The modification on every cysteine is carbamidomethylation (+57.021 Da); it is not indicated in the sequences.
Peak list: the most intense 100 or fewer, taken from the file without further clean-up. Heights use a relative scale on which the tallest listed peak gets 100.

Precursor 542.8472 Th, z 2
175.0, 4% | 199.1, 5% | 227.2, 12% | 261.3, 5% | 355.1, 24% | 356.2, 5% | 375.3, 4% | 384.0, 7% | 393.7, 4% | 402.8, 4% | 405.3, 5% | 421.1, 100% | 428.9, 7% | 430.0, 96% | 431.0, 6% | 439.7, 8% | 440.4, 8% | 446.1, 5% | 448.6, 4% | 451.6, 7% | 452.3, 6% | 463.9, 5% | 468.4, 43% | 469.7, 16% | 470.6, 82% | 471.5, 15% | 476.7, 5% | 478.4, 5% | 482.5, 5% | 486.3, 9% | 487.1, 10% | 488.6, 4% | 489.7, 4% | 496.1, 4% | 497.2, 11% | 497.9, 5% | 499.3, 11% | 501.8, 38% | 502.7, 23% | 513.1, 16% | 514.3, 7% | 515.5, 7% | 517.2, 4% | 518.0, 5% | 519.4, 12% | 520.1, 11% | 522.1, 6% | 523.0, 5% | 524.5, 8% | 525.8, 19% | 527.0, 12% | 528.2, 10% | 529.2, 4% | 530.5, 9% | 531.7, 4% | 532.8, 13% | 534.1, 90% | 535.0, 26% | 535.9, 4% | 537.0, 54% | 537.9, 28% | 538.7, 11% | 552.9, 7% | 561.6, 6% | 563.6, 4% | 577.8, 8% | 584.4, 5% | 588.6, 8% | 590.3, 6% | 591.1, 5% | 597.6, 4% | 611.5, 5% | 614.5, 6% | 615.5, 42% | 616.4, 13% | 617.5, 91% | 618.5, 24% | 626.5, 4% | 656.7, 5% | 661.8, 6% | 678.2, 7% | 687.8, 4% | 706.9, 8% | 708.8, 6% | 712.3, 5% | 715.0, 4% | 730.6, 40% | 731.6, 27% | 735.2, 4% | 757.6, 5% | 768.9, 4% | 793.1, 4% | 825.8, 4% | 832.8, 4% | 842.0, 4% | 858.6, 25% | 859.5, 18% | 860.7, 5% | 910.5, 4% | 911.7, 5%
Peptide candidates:
#1 LLQLFPVVR (very high)
Monoisotopic mass: 1083.6805 Da; Mass error: -0.6 ppm; Cleavages seen: 5 of 8
Marked peaks: [(227.2, "b2"), (430.0, "y7^2"), (468.4, "b4"), (470.6, "y4"), (471.5, "y4+i"), (486.3, "y8^2"), (534.1, "prec-H2O^2"), (615.5, "b5"), (616.4, "b5+i"), (617.5, "y5"), (618.5, "y5+i"), (730.6, "y6"), (858.6, "y7")]

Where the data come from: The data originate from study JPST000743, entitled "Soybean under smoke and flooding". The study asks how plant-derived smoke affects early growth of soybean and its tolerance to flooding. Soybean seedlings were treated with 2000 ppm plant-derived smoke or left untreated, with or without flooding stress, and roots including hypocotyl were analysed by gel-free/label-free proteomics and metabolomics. Sample details: organism: Glycine max. enzyme=trypsin. Instrument: LTQ Orbitrap. Expect fragment mass errors of up to 0.5 m/z.